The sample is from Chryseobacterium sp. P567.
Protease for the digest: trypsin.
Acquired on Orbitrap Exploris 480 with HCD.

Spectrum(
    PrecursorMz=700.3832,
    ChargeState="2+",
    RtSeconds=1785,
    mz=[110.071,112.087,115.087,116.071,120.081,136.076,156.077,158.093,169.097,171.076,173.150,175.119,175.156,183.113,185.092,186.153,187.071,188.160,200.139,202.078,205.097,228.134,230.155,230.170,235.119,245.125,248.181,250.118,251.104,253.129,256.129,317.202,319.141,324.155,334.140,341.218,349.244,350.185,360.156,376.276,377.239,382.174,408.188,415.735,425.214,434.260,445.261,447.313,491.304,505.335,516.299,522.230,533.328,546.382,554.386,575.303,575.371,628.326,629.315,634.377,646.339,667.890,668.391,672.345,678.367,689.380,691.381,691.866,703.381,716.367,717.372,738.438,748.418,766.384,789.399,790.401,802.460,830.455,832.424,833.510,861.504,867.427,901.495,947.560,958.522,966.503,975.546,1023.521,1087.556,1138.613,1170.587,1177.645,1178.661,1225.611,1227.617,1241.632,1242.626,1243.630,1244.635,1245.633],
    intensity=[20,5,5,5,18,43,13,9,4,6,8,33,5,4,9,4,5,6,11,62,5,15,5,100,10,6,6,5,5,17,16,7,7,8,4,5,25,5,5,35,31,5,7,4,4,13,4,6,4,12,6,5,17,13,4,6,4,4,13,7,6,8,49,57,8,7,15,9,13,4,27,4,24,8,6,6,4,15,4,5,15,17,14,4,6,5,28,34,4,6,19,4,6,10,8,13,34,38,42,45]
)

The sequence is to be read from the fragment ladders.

Neutral precursor mass: 1398.752 Da, from m/z 700.3832 at charge 2+.

y series (read from the C-terminus; start 19.018, water plus a proton):
y1 175.119: +156.101 = R
y3 425.214: +250.095 = tentatively S + Y, order unknown
y(n) 766.384: +341.170 = a gap, left open
y(n) 867.427: +101.043 = T
y(n) 966.503: +99.076 = V
y(n) 1023.521: +57.018 = G
Delta mass, final y ion to intact peptide (MH+): 376.24 = F with the terminal +229.16

Series: b; read from: N-terminus; start: a proton (1.007):
b1 377.239: +376.232 = F with the terminal +229.16
b2 434.260: +57.021 = G
b3 533.328: +99.068 = V
b4 634.377: +101.049 = T
b(n) 748.418: +114.041 = a gap consistent with N, or G + G
b(n) 861.504: +113.086 = L/I
b(n) 975.546: +114.042 = N
b(n) 1138.613: +163.067 = Y
Gap from the last b ion to MH+ - H2O: 243.14 = tentatively R + S, order unknown

Between the cleavages of b 1138.613 and y 175.119, by the precursor mass: 87.03 = S

Partial sequence: (+229.16)-FGVT[114.041 Da]LNYSR. Leu and Ile weigh the same, so both are written L.

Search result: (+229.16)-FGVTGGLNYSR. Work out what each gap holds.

GG weighs 114.043, for the gap of 114.041.
Total: 1398.746 Da calculated, 1398.752 Da from the precursor.

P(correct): 99%
Labelled peaks: 175.119 [y1] | 425.214 [y3] | 766.384 [y7] | 867.427 [y8] | 966.503 [y9] | 1023.521 [y10] | 377.239 [b1] | 434.260 [b2] | 533.328 [b3] | 634.377 [b4] | 748.418 [b6] | 861.504 [b7] | 975.546 [b8] | 1138.613 [b9] | 158.093 [y1-NH3] | 245.125 [y2-NH3] | 408.188 [y3-NH3] | 522.230 [y4-NH3] | 958.522 [b8-NH3] | 349.244 [a1] | 505.335 [a3] | 833.510 [a7] | 691.381 [parent-H2O(2+)] | 691.866 [parent-NH3(2+)] | 228.134 [int. GGL] | 112.087 [immonium R-NH3] | 120.081 [immonium F] | 136.076 [immonium Y] | 230.170 [intact tag]